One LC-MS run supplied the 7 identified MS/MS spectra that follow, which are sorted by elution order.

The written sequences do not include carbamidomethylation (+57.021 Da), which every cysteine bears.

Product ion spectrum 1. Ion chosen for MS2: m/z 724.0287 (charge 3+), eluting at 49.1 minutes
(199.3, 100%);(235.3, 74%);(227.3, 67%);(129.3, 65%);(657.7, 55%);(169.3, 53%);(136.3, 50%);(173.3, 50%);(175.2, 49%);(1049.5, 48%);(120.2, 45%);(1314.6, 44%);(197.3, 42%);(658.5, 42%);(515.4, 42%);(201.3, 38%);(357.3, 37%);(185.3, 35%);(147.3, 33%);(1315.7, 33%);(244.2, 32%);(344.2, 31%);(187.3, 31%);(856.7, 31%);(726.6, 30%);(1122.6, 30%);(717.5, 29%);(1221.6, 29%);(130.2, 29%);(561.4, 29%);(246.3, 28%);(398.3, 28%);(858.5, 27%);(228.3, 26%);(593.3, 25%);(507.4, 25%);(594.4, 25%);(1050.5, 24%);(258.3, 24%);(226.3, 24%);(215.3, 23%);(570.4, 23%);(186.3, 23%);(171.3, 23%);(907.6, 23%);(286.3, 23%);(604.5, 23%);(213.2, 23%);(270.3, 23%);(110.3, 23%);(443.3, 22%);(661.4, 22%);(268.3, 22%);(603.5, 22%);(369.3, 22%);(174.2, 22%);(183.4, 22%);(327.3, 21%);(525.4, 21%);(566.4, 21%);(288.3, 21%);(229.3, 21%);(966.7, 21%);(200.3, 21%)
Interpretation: DFPVFLHPQTHEEYALAR (0.90)
Calculated monoisotopic mass: 2169.0643 Da | Stretches of unproven order: D1-P3, F5-L6, P8-E13, Y14-L16
Fragment annotation:
(199.3, 100%) "?";(235.3, 74%) "a2";(227.3, 67%) "?";(129.3, 65%) "?";(657.7, 55%) "y11(2+)";(169.3, 53%) "?";(136.3, 50%) "imm Y";(173.3, 50%) "?";(175.2, 49%) "y1";(1049.5, 48%) "?";(120.2, 45%) "imm F";(1314.6, 44%) "y11";(197.3, 42%) "?";(658.5, 42%) "?";(515.4, 42%) "?";(201.3, 38%) "?";(357.3, 37%) "?";(185.3, 35%) "?";(147.3, 33%) "?";(1315.7, 33%) "y11 iso1";(244.2, 32%) "?";(344.2, 31%) "?";(187.3, 31%) "?";(856.7, 31%) "y14(2+)";(726.6, 30%) "y12(2+)";(1122.6, 30%) "?";(717.5, 29%) "y12-H2O(2+)";(1221.6, 29%) "?";(130.2, 29%) "?";(561.4, 29%) "?";(246.3, 28%) "y2";(398.3, 28%) "?";(858.5, 27%) "?";(228.3, 26%) "?";(593.3, 25%) "y5";(507.4, 25%) "?";(594.4, 25%) "?";(1050.5, 24%) "?";(258.3, 24%) "?";(226.3, 24%) "?";(215.3, 23%) "?";(570.4, 23%) "?";(186.3, 23%) "?";(171.3, 23%) "?";(907.6, 23%) "?";(286.3, 23%) "?";(604.5, 23%) "y15(3+)";(213.2, 23%) "?";(270.3, 23%) "?";(110.3, 23%) "imm H";(443.3, 22%) "?";(661.4, 22%) "?";(268.3, 22%) "?";(603.5, 22%) "?";(369.3, 22%) "?";(174.2, 22%) "?";(183.4, 22%) "?";(327.3, 21%) "?";(525.4, 21%) "?";(566.4, 21%) "?";(288.3, 21%) "?";(229.3, 21%) "?";(966.7, 21%) "?";(200.3, 21%) "?"

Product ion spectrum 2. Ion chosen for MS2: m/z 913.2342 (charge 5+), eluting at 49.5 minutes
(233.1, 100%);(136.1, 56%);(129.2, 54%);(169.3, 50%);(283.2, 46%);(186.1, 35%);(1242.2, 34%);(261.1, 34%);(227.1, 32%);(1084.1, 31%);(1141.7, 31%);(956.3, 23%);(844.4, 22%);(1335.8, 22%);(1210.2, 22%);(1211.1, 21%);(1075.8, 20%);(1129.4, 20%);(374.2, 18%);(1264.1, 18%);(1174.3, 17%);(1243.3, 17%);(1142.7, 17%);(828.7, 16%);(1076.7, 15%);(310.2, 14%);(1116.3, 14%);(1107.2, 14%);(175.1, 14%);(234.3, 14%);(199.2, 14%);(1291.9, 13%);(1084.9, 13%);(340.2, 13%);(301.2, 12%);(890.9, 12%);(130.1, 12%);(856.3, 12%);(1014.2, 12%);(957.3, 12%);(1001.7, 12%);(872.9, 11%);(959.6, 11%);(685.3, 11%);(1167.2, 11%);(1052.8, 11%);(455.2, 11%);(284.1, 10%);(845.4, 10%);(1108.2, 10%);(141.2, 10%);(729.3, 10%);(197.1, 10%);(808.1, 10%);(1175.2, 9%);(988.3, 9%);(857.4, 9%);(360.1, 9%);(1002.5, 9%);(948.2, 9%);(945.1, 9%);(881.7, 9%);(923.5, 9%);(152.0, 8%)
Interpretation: M[Oxidation]ILTDGKPEIDDDTGLVSYHDQQGNAM[Oxidation]QINRDDVSQIIER (0.90)
Calculated monoisotopic mass: 4561.1337 Da | Stretches of unproven order: M1-I2, T4-L16, V17-Y19, H20-D21, Q22-D32, V34-E39
Fragment annotation:
(233.1, 100%) "a2";(136.1, 56%) "imm Y";(129.2, 54%) "?";(169.3, 50%) "?";(283.2, 46%) "?";(186.1, 35%) "?";(1242.2, 34%) "y21(2+)";(261.1, 34%) "b2";(227.1, 32%) "?";(1084.1, 31%) "?";(1141.7, 31%) "?";(956.3, 23%) "?";(844.4, 22%) "y7";(1335.8, 22%) "?";(1210.2, 22%) "?";(1211.1, 21%) "?";(1075.8, 20%) "?";(1129.4, 20%) "?";(374.2, 18%) "b3";(1264.1, 18%) "?";(1174.3, 17%) "?";(1243.3, 17%) "?";(1142.7, 17%) "?";(828.7, 16%) "y21(3+)";(1076.7, 15%) "?";(310.2, 14%) "?";(1116.3, 14%) "y19(2+)";(1107.2, 14%) "?";(175.1, 14%) "y1";(234.3, 14%) "?";(199.2, 14%) "?";(1291.9, 13%) "?";(1084.9, 13%) "?";(340.2, 13%) "?";(301.2, 12%) "?";(890.9, 12%) "?";(130.1, 12%) "?";(856.3, 12%) "?";(1014.2, 12%) "?";(957.3, 12%) "?";(1001.7, 12%) "y26(3+) or b9";(872.9, 11%) "?";(959.6, 11%) "y8";(685.3, 11%) "?";(1167.2, 11%) "?";(1052.8, 11%) "?";(455.2, 11%) "?";(284.1, 10%) "?";(845.4, 10%) "y7 iso1";(1108.2, 10%) "?";(141.2, 10%) "?";(729.3, 10%) "?";(197.1, 10%) "?";(808.1, 10%) "?";(1175.2, 9%) "?";(988.3, 9%) "?";(857.4, 9%) "?";(360.1, 9%) "?";(1002.5, 9%) "?";(948.2, 9%) "?";(945.1, 9%) "y24(3+)";(881.7, 9%) "?";(923.5, 9%) "?";(152.0, 8%) "?"

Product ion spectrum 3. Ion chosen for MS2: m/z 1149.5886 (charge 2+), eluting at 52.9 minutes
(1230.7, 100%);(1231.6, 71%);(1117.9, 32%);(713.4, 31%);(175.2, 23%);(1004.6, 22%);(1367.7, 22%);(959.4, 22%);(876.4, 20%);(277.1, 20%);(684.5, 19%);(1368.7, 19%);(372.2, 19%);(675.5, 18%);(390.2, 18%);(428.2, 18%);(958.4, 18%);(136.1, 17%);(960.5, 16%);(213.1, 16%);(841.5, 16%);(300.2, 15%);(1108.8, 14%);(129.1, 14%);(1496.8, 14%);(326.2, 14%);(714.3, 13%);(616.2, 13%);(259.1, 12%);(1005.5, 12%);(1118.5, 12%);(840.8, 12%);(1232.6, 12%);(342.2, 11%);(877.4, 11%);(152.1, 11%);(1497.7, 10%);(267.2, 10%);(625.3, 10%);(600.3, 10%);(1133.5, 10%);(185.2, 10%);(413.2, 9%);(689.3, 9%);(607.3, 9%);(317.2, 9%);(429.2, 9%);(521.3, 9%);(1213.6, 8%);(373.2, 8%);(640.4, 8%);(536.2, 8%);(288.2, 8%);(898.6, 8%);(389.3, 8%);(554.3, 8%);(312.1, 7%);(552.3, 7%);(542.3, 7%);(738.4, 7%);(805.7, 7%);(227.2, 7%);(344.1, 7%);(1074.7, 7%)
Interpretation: EM[Oxidation]LLDAIEHPEKYPNLTIR (0.99)
Calculated monoisotopic mass: 2297.1726 Da | Stretches of unproven order: E1-M2, D5-A6, P14-L16
Fragment annotation:
(1230.7, 100%) "y10";(1231.6, 71%) "y10 iso1";(1117.9, 32%) "?";(713.4, 31%) "y6";(175.2, 23%) "y1";(1004.6, 22%) "y8";(1367.7, 22%) "y11";(959.4, 22%) "?";(876.4, 20%) "y7";(277.1, 20%) "b2";(684.5, 19%) "y11(2+)";(1368.7, 19%) "y11 iso1";(372.2, 19%) "b3-H2O or y3-NH3";(675.5, 18%) "y11-H2O(2+)";(390.2, 18%) "b3";(428.2, 18%) "?";(958.4, 18%) "?";(136.1, 17%) "imm Y";(960.5, 16%) "?";(213.1, 16%) "?";(841.5, 16%) "?";(300.2, 15%) "?";(1108.8, 14%) "?";(129.1, 14%) "?";(1496.8, 14%) "y12";(326.2, 14%) "?";(714.3, 13%) "y6 iso1";(616.2, 13%) "?";(259.1, 12%) "b2-H2O";(1005.5, 12%) "y8 iso1";(1118.5, 12%) "?";(840.8, 12%) "?";(1232.6, 12%) "?";(342.2, 11%) "?";(877.4, 11%) "y7 iso1";(152.1, 11%) "?";(1497.7, 10%) "y12 iso1";(267.2, 10%) "?";(625.3, 10%) "?";(600.3, 10%) "b5-H2O";(1133.5, 10%) "y9";(185.2, 10%) "?";(413.2, 9%) "?";(689.3, 9%) "b6";(607.3, 9%) "?";(317.2, 9%) "?";(429.2, 9%) "?";(521.3, 9%) "?";(1213.6, 8%) "y10-NH3";(373.2, 8%) "?";(640.4, 8%) "?";(536.2, 8%) "?";(288.2, 8%) "y2";(898.6, 8%) "y15(2+)";(389.3, 8%) "y3";(554.3, 8%) "?";(312.1, 7%) "?";(552.3, 7%) "?";(542.3, 7%) "?";(738.4, 7%) "?";(805.7, 7%) "y13(2+)";(227.2, 7%) "?";(344.1, 7%) "?";(1074.7, 7%) "?"

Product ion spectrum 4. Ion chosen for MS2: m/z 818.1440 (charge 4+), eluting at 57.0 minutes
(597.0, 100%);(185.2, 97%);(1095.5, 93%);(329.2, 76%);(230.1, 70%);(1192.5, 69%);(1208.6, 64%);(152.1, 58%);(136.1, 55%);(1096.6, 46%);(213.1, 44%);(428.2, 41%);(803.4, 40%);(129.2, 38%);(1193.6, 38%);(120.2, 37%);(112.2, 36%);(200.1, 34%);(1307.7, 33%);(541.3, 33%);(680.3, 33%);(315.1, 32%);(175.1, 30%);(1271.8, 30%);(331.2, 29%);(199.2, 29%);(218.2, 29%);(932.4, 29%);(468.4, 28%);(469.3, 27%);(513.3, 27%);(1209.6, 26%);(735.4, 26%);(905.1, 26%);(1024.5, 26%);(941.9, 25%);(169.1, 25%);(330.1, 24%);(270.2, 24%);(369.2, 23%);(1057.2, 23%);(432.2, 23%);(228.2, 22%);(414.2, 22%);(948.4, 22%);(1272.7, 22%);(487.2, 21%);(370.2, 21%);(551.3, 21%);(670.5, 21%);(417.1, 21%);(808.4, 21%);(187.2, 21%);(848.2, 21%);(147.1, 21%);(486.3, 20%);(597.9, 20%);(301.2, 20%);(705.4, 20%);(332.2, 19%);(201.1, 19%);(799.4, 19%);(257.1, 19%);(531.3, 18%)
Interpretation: VLGCQAVTCVAREELDEFPASEKEFASAR (0.99)
Calculated monoisotopic mass: 3268.5493 Da | Stretches of unproven order: V1-L2, C4-V7, T8-E17, S21-E22, F25-A28
Fragment annotation:
(597.0, 100%) "y11(2+)";(185.2, 97%) "a2";(1095.5, 93%) "y10";(329.2, 76%) "?";(230.1, 70%) "?";(1192.5, 69%) "y11";(1208.6, 64%) "?";(152.1, 58%) "?";(136.1, 55%) "?";(1096.6, 46%) "y10 iso1";(213.1, 44%) "b2";(428.2, 41%) "?";(803.4, 40%) "?";(129.2, 38%) "?";(1193.6, 38%) "y11 iso1";(120.2, 37%) "imm F";(112.2, 36%) "?";(200.1, 34%) "?";(1307.7, 33%) "?";(541.3, 33%) "?";(680.3, 33%) "y6";(315.1, 32%) "y3-H2O or b6(2+)";(175.1, 30%) "y1";(1271.8, 30%) "y22(2+)";(331.2, 29%) "?";(199.2, 29%) "?";(218.2, 29%) "?";(932.4, 29%) "?";(468.4, 28%) "?";(469.3, 27%) "?";(513.3, 27%) "?";(1209.6, 26%) "?";(735.4, 26%) "?";(905.1, 26%) "y24(3+) or y16-NH3(2+)";(1024.5, 26%) "y9";(941.9, 25%) "?";(169.1, 25%) "?";(330.1, 24%) "?";(270.2, 24%) "b3";(369.2, 23%) "?";(1057.2, 23%) "?";(432.2, 23%) "?";(228.2, 22%) "y2-H2O";(414.2, 22%) "?";(948.4, 22%) "?";(1272.7, 22%) "?";(487.2, 21%) "?";(370.2, 21%) "?";(551.3, 21%) "y5";(670.5, 21%) "y12(2+)";(417.1, 21%) "?";(808.4, 21%) "y7";(187.2, 21%) "?";(848.2, 21%) "?";(147.1, 21%) "?";(486.3, 20%) "?";(597.9, 20%) "?";(301.2, 20%) "?";(705.4, 20%) "?";(332.2, 19%) "?";(201.1, 19%) "?";(799.4, 19%) "?";(257.1, 19%) "?";(531.3, 18%) "?"

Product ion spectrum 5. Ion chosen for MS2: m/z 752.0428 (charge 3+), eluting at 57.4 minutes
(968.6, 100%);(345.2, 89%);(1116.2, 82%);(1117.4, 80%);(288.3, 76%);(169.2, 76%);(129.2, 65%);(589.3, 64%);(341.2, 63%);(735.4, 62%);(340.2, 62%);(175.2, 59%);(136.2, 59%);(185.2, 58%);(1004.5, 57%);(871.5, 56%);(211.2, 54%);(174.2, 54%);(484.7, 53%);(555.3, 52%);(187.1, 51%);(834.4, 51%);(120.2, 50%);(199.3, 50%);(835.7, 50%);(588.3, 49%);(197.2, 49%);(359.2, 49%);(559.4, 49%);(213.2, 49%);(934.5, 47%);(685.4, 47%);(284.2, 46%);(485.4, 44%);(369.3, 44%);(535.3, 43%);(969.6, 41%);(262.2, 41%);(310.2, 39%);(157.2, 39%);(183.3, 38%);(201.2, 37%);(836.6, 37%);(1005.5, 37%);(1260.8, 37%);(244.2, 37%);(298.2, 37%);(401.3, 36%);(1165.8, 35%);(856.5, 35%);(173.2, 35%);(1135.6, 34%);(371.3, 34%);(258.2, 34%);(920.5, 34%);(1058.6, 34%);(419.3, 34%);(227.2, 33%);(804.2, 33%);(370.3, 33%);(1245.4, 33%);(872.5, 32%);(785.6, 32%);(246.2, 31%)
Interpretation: ADNSPVTAADIAAHTVIM[Oxidation]DGLR (0.90)
Calculated monoisotopic mass: 2253.1059 Da | Stretches of unproven order: A1-D2, N3-T7, A8-H14, T15-D19
Fragment annotation:
(968.6, 100%) "?";(345.2, 89%) "y3";(1116.2, 82%) "?";(1117.4, 80%) "?";(288.3, 76%) "y2";(169.2, 76%) "?";(129.2, 65%) "?";(589.3, 64%) "?";(341.2, 63%) "?";(735.4, 62%) "?";(340.2, 62%) "?";(175.2, 59%) "y1";(136.2, 59%) "?";(185.2, 58%) "?";(1004.5, 57%) "?";(871.5, 56%) "?";(211.2, 54%) "?";(174.2, 54%) "?";(484.7, 53%) "?";(555.3, 52%) "?";(187.1, 51%) "b2";(834.4, 51%) "?";(120.2, 50%) "?";(199.3, 50%) "?";(835.7, 50%) "?";(588.3, 49%) "?";(197.2, 49%) "?";(359.2, 49%) "?";(559.4, 49%) "?";(213.2, 49%) "?";(934.5, 47%) "?";(685.4, 47%) "b7";(284.2, 46%) "?";(485.4, 44%) "?";(369.3, 44%) "?";(535.3, 43%) "?";(969.6, 41%) "?";(262.2, 41%) "?";(310.2, 39%) "?";(157.2, 39%) "y1-H2O";(183.3, 38%) "?";(201.2, 37%) "?";(836.6, 37%) "?";(1005.5, 37%) "?";(1260.8, 37%) "?";(244.2, 37%) "?";(298.2, 37%) "?";(401.3, 36%) "?";(1165.8, 35%) "?";(856.5, 35%) "?";(173.2, 35%) "?";(1135.6, 34%) "?";(371.3, 34%) "?";(258.2, 34%) "?";(920.5, 34%) "y8";(1058.6, 34%) "?";(419.3, 34%) "?";(227.2, 33%) "?";(804.2, 33%) "?";(370.3, 33%) "?";(1245.4, 33%) "?";(872.5, 32%) "?";(785.6, 32%) "y15(2+)";(246.2, 31%) "?"

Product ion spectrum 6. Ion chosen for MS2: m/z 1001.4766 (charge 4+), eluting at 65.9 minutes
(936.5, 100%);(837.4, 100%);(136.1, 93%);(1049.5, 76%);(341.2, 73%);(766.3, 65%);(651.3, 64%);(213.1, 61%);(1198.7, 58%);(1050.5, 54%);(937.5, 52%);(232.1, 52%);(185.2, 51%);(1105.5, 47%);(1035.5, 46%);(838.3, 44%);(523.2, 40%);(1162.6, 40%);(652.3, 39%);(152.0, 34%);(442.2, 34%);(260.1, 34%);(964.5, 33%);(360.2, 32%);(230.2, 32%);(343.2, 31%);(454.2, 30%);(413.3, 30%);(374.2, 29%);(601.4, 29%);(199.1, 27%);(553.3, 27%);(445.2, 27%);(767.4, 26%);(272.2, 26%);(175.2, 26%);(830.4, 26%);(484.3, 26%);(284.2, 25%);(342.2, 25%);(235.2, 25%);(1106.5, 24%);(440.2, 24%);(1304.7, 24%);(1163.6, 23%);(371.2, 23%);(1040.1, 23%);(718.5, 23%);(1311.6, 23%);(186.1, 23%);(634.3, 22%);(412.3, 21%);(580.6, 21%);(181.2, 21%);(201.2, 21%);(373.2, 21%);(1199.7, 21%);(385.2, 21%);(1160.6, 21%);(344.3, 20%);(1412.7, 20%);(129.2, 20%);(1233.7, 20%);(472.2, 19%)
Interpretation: IVAEAACAEGETIHNM[Oxidation]PGGATPDQVYAALLVADQYGQR (0.90)
Calculated monoisotopic mass: 4001.8888 Da | Stretches of unproven order: I1-V2, A6-Y26
Fragment annotation:
(936.5, 100%) "y8";(837.4, 100%) "y7";(136.1, 93%) "imm Y";(1049.5, 76%) "y9";(341.2, 73%) "?";(766.3, 65%) "y6";(651.3, 64%) "y5";(213.1, 61%) "b2";(1198.7, 58%) "?";(1050.5, 54%) "y9 iso1";(937.5, 52%) "y8 iso1";(232.1, 52%) "?";(185.2, 51%) "a2";(1105.5, 47%) "?";(1035.5, 46%) "?";(838.3, 44%) "y7 iso1";(523.2, 40%) "y4";(1162.6, 40%) "y10";(652.3, 39%) "?";(152.0, 34%) "y2(2+)";(442.2, 34%) "?";(260.1, 34%) "?";(964.5, 33%) "?";(360.2, 32%) "y3";(230.2, 32%) "?";(343.2, 31%) "?";(454.2, 30%) "?";(413.3, 30%) "b4";(374.2, 29%) "?";(601.4, 29%) "?";(199.1, 27%) "?";(553.3, 27%) "?";(445.2, 27%) "?";(767.4, 26%) "y6 iso1";(272.2, 26%) "?";(175.2, 26%) "y1";(830.4, 26%) "?";(484.3, 26%) "b5";(284.2, 25%) "b3";(342.2, 25%) "?";(235.2, 25%) "?";(1106.5, 24%) "?";(440.2, 24%) "?";(1304.7, 24%) "y12";(1163.6, 23%) "y10 iso1";(371.2, 23%) "?";(1040.1, 23%) "y19(2+) or b21-H2O(2+)";(718.5, 23%) "?";(1311.6, 23%) "?";(186.1, 23%) "?";(634.3, 22%) "y5-NH3";(412.3, 21%) "?";(580.6, 21%) "?";(181.2, 21%) "?";(201.2, 21%) "?";(373.2, 21%) "?";(1199.7, 21%) "?";(385.2, 21%) "a4";(1160.6, 21%) "?";(344.3, 20%) "?";(1412.7, 20%) "?";(129.2, 20%) "?";(1233.7, 20%) "y11";(472.2, 19%) "?"

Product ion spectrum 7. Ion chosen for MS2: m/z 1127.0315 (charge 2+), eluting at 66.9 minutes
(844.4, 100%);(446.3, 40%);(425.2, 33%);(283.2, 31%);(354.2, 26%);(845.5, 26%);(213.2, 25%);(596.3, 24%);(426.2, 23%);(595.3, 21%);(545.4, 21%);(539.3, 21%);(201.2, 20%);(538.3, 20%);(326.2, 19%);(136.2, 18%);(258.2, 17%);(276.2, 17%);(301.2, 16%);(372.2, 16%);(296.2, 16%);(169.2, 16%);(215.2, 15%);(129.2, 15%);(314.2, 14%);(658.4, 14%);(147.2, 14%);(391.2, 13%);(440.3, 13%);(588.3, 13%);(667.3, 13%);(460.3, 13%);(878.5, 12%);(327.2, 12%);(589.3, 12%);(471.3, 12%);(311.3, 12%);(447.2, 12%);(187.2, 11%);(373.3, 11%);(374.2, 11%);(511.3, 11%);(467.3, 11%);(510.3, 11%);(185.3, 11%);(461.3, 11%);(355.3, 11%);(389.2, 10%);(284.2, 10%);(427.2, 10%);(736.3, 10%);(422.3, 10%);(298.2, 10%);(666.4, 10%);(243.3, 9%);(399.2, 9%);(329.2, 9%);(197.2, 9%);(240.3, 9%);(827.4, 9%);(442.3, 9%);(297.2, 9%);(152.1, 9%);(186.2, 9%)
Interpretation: EGNALM[Oxidation]QDLEEEGYLVGLEK (0.99)
Calculated monoisotopic mass: 2252.0518 Da | Stretches of unproven order: E1-G2, A4-E12, G13-Y14
Fragment annotation:
(844.4, 100%) "?";(446.3, 40%) "y4";(425.2, 33%) "?";(283.2, 31%) "b3-H2O";(354.2, 26%) "b4-H2O";(845.5, 26%) "?";(213.2, 25%) "?";(596.3, 24%) "?";(426.2, 23%) "?";(595.3, 21%) "?";(545.4, 21%) "y5";(539.3, 21%) "?";(201.2, 20%) "?";(538.3, 20%) "?";(326.2, 19%) "?";(136.2, 18%) "imm Y";(258.2, 17%) "?";(276.2, 17%) "y2";(301.2, 16%) "b3";(372.2, 16%) "b4 or y3-NH3";(296.2, 16%) "?";(169.2, 16%) "b2-H2O";(215.2, 15%) "?";(129.2, 15%) "?";(314.2, 14%) "?";(658.4, 14%) "y6";(147.2, 14%) "y1";(391.2, 13%) "?";(440.3, 13%) "?";(588.3, 13%) "?";(667.3, 13%) "?";(460.3, 13%) "?";(878.5, 12%) "y8";(327.2, 12%) "?";(589.3, 12%) "?";(471.3, 12%) "?";(311.3, 12%) "?";(447.2, 12%) "y4 iso1";(187.2, 11%) "b2";(373.3, 11%) "?";(374.2, 11%) "?";(511.3, 11%) "?";(467.3, 11%) "b5-H2O";(510.3, 11%) "?";(185.3, 11%) "?";(461.3, 11%) "?";(355.3, 11%) "?";(389.2, 10%) "y3";(284.2, 10%) "?";(427.2, 10%) "?";(736.3, 10%) "?";(422.3, 10%) "?";(298.2, 10%) "?";(666.4, 10%) "?";(243.3, 9%) "?";(399.2, 9%) "?";(329.2, 9%) "?";(197.2, 9%) "?";(240.3, 9%) "?";(827.4, 9%) "?";(442.3, 9%) "?";(297.2, 9%) "?";(152.1, 9%) "?";(186.2, 9%) "?"

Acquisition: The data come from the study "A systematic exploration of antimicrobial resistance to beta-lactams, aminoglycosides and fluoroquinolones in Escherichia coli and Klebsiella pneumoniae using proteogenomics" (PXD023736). The material is from Escherichia coli. Clinical Escherichia coli and Klebsiella pneumoniae isolates were profiled by whole genome sequencing, broth microdilution susceptibility testing and shotgun proteomics to see which antimicrobial resistance proteins can be detected by LC-MS/MS and explain resistance to beta-lactams, aminoglycosides and fluoroquinolones. Protein abundances, including porins, were compared between resistant and susceptible isolates. Sample details: material: cell pellet; medium: Mueller-Hinton II broth; time: overnight culture. The protease used was trypsin. Instrument: Orbitrap Fusion Lumos (fragmentation by HCD). The fragment scans are low resolution (about ±0.5 m/z).